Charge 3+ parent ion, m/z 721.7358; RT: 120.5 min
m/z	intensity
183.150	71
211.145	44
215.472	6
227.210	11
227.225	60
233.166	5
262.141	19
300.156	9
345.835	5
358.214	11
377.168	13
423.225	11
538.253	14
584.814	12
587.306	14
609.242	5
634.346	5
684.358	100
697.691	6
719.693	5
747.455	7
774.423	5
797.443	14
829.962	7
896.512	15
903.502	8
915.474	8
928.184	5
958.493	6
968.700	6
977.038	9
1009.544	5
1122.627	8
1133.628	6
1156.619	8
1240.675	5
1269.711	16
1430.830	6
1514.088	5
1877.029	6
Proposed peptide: PLFFDLALNHVVLPPLDDK (99%)
PTMs: none; Chemical formula: C104H159N23O27; Mass error: +3.7 ppm; Share of listed intensity explained: 65%; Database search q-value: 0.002; From protein: Signal recognition particle subunit SRP68 (srp68, A7YYE9); Species: Danio rerio; Observed mass: 2162.186 Da
What each peak is: 183.150 a2; 211.145 b2; 262.141 y2; 300.156 int(DLA); 358.214 b3; 377.168 y3; 423.225 int(PPLD); 538.253 int(PPLDD); 584.814 b10++; 587.306 y5; 634.346 b11++; 684.358 y6; 797.443 y7; 829.962 y15++; 896.512 y8; 903.502 y16++; 977.038 y17++

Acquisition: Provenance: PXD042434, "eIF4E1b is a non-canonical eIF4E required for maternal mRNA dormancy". Biological source: Danio rerio. The digestion used trypsin. Fragmentation | HCD.